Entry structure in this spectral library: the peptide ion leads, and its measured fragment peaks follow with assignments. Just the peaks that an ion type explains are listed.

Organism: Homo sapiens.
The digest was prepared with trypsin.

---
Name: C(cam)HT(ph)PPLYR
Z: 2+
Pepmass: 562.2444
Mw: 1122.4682
mass_to_charge: [298.094, 381.132, 433.234, 434.248, 548.319, 553.731, 645.373, 728.409, 826.389, 949.354, 1123.475]
abundance: [6, 7, 8, 7, 7, 23, 82, 30, 14, 5, 100]
annotation: ["b2+", "b3-H3PO4+", "y7-H3PO4++", "y3-NH3+", "y4+", "parent-NH3++", "y5+", "y6-H3PO4+", "y6+", "b7+", "parent+"]
Posterior probability: 99%